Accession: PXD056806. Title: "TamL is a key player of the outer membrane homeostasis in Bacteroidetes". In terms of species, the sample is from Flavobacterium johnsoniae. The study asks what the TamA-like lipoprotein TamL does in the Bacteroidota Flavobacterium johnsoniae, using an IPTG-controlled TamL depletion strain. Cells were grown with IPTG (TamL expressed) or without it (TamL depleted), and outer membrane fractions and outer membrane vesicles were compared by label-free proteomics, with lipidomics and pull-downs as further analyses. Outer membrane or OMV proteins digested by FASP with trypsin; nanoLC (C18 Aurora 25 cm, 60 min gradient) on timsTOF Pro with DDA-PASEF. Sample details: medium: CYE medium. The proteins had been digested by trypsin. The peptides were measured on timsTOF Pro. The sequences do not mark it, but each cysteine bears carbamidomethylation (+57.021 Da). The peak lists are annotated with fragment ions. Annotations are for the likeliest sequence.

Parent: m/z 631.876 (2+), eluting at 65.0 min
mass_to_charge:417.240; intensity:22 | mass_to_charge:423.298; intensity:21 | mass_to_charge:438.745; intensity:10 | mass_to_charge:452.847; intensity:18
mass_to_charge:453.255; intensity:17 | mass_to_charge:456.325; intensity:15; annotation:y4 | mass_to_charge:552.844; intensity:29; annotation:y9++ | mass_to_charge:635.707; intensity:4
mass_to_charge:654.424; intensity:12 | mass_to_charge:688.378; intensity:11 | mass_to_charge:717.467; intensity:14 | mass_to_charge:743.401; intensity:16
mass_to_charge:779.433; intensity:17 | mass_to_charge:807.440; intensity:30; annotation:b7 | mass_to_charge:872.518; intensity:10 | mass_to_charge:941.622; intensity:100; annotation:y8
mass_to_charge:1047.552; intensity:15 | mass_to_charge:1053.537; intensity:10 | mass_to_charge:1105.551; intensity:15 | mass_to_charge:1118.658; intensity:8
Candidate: TGYPKLFPVLK
Estimated confidence: fairly high, 90%
Next best: none
PTMs: none | Molecular formula: C63H99N13O14 | Calculated monoisotopic mass: 1261.7434 Da | Backbone bonds with an ion: 3 of 10 | Protein: Susd and RagB outer membrane lipoprotein (SAMN05444388_10227, A0A1M5IBB6) | Position in protein: 460-470 | Residues the ladder does not order: T1-G2, P4-F7, P8-K11